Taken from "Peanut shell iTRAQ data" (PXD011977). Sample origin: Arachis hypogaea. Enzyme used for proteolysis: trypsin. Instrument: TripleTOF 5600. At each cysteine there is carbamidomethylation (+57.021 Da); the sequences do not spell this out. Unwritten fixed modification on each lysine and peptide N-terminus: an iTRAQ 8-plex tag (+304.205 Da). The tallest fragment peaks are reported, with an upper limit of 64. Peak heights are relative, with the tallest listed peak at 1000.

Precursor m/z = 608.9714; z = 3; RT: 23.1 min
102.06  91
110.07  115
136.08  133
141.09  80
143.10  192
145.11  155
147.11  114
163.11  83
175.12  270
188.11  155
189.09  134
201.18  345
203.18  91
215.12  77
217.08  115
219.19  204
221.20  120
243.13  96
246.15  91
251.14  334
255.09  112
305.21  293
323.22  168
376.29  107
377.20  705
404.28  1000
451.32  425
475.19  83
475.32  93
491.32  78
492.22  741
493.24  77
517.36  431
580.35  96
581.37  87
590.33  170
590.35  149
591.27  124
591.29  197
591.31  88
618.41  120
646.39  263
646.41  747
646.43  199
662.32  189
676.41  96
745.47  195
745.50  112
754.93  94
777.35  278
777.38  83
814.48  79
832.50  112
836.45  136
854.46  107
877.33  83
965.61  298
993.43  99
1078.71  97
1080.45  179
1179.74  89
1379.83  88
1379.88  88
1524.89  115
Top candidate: VLEVSSEDAVN[+0.9840]MAR, probability 99%
Mods: deamidation on N11
Elemental formula: C69[13C]7H129N20[15N]O28S
Precursor mass error: -17.4 ppm
Bonds covered: 12 of 13
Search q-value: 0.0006
Measured neutral mass: 1823.892 Da
Residues whose order the peaks leave open: S6-E7
Assigned peaks: Imm-E at 102.06, y1 at 175.12, int. SE-CO at 189.09, int. SE at 217.08, int. LE at 243.13, y2 at 246.15, cleaved tag at 305.21, a1 at 376.29, y3 at 377.20, b1 at 404.28, y4-NH3 at 475.19, y4 at 492.22, b2 at 517.36, y5 at 591.29, a3 at 618.41, b3 at 646.41, y6 at 662.32, b4 at 745.47, y7 at 777.35, b5-H2O at 814.48, b5 at 832.50, y9 at 993.43, y10 at 1080.45